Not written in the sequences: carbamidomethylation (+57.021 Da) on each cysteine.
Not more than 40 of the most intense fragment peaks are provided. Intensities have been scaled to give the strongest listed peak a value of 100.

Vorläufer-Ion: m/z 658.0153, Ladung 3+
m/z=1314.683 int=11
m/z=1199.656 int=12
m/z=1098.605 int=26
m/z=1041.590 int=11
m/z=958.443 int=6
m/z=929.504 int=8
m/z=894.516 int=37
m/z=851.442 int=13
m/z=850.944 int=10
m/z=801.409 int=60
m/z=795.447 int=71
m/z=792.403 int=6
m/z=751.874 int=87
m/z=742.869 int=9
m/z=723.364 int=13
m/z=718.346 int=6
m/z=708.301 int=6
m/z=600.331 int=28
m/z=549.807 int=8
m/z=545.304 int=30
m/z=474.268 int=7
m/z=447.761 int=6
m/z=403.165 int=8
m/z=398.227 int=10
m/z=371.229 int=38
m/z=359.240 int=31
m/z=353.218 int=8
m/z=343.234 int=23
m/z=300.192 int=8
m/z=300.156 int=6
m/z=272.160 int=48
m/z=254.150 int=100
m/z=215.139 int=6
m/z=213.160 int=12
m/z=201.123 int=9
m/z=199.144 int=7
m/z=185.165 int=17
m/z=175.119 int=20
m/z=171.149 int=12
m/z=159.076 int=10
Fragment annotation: 175.119 y(1) +R, 359.240 y(3) +AL, 474.268 y(4) +D, 545.304 y(5) +A, 795.447 y(7) +HI, 398.227 y(7)^2, 894.516 y(8) +V, 447.761 y(8)^2, 1041.590 y(9) +F, 1098.605 y(10) +G, 549.807 y(10)^2, 1199.656 y(11) +T, 600.331 y(11)^2, 1314.683 y(12) +D, 723.364 y(13)^2 +M, 751.874 y(14)^2 +G, 801.409 y(15)^2 +V, 850.944 y(16)^2 +V, 159.076 b(2) +AS, 272.160 b(3) +L, 371.229 b(4) +V, 742.869 y(14)-H2O^2, 792.403 y(15)-H2O^2, 254.150 b(3)-H2O, 353.218 b(4)-H2O, 343.234 a(4), 171.149 internal VV-CO, 185.165 internal LV-CO, 199.144 internal VV, 201.123 internal SL, 213.160 internal LV, 300.156 internal IAD, 300.192 internal SLV, 403.165 internal VGMD, 851.442 y(16)^2 isotope
Possible sequences: {"ASLVVGMDTGFVHIADALR": "99%"}
Mods: none
Molecular formula: C87H142N24O26S
Theoretical neutral mass: 1971.0248 Da
Precursor error: -0.4 ppm
Intensity explained: 96%
Backbone bonds with an ion: 15 of 18
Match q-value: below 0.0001
Observed mass: 1971.024 Da
Residues the ladder does not order: A1-S2, H13-I14, A17-L18

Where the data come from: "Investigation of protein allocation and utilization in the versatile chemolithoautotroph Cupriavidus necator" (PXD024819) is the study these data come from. Sample species: Cupriavidus necator H16. Recorded for this sample: strain: H16 (DSM 428); genome: GCA_000009285.2; material: whole cells; setting: chemostat steady state; medium: minimal medium, ammonium limitation (fructose carbon source); dilution rate: 0.20 per hour. Digested with trypsin. Recorded with HCD fragmentation (instrument: Q Exactive HF).